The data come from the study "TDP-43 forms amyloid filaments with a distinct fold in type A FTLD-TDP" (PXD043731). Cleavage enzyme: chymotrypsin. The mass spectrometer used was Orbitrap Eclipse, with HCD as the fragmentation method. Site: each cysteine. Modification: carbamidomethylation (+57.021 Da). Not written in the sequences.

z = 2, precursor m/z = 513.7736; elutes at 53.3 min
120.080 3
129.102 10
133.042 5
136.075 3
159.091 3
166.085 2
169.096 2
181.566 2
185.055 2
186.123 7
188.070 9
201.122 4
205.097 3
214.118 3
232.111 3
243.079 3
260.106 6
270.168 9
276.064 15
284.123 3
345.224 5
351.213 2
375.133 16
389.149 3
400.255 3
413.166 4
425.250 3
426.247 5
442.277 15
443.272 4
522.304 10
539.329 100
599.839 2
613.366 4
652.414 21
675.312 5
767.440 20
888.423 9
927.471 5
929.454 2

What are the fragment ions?
imm. C(cam) at 133.04, a2 at 232.11, b2 at 260.11, y5^2+ at 270.17, internal-CD at 276.06, y3 at 345.22, internal-PPR at 351.21, b3 at 375.13, internal-CDI at 389.15, y4-17 at 425.25, y4 at 442.28, y5-17 at 522.30, y5 at 539.33, y6 at 652.41, y7 at 767.44, y8 at 927.47

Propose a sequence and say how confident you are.
VCDIPPRGL (prob. 0.99)

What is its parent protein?
Tubulin beta-3 chain (TUBB3, Q13509), residues 353 to 361 (not unique: other genes encoding it, 9).